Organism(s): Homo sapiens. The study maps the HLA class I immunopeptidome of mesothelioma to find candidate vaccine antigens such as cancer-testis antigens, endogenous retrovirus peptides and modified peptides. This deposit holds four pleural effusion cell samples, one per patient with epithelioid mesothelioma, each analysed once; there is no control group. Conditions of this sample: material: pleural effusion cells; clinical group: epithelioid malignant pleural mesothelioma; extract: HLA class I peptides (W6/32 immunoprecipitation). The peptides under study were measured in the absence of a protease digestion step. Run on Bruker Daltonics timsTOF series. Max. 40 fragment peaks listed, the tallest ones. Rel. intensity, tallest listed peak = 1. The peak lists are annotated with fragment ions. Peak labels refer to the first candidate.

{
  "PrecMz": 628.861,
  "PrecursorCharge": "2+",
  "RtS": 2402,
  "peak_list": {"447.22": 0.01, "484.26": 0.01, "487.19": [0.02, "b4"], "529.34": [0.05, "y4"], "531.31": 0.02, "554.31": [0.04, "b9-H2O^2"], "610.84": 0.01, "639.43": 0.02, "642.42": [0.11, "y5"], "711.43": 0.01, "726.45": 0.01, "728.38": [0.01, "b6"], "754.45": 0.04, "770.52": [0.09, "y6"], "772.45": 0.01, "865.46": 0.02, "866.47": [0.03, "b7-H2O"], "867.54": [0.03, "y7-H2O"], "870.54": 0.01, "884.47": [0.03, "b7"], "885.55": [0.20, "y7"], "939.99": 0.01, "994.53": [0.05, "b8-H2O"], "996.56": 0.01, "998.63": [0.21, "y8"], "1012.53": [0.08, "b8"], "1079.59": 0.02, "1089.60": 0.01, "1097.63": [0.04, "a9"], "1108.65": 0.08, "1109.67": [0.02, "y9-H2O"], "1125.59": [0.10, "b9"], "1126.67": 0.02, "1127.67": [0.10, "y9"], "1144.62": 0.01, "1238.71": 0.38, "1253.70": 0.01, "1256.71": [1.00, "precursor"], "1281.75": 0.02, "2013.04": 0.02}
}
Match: EELDKLRQLL (0.99)
Molecular formula: C55H97N15O18; Theoretical neutral mass: 1255.7136 Da; Intensity explained: 74%; Observed mass: 1255.707 Da; Stretches of unproven order: none